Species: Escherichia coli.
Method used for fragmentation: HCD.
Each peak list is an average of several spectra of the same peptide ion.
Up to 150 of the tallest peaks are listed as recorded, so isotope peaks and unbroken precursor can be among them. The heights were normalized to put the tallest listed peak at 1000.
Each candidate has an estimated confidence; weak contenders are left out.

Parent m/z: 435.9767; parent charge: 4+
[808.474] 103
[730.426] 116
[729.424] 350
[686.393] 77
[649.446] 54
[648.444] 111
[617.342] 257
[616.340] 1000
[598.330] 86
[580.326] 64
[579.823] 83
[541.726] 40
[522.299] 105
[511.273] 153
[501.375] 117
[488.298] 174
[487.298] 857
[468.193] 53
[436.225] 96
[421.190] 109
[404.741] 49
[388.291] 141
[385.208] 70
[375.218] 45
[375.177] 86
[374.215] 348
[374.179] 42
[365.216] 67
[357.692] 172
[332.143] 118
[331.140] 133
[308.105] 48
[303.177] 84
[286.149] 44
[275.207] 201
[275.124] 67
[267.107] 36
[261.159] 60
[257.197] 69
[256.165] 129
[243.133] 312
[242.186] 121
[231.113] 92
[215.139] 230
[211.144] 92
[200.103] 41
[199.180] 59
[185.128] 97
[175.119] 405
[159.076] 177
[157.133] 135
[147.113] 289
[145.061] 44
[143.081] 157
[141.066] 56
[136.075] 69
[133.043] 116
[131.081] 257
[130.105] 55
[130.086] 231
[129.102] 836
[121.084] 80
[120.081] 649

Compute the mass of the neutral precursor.
Using (m/z − 1.00728) × 4, the mass is 1739.878 Da.

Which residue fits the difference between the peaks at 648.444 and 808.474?
The gap is 160.030, which matches cysteine (C) with carbamidomethylation, residue mass 160.031.

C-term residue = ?
Lysine [K].

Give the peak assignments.
147.113  y1
275.207  y2
388.291  y3
501.375  y4
648.444  y5
808.474  y6
404.741  y6++
579.823  y10++
159.076  b2
129.102  y1-H2O
130.086  y1-NH3
257.197  y2-H2O
141.066  b2-H2O
131.081  a2
332.143  internal-HHG
421.190  internal-C(+57.02)FL
120.081  Imm-F
133.043  Imm-C(cam)
121.084  Imm-F iso1
130.105  y1-H2O iso1
580.326  y10++ iso1
649.446  y5 iso1

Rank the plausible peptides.
ASGTEHHGGVC(+57.02)FLIKK
Estimated probability: 99%
Also possible: nothing close

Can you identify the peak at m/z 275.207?
mz=275.207; ion=y2; description=the last 2 residues (KK), charge 1+

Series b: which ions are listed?
b2.

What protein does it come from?
Uncharacterized tRNA/rRNA methyltransferase YfiF (yfiF, P0AGJ5), residues 165 to 180.

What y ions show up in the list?
y1, y2, y3, y4, y5, y6 and y10.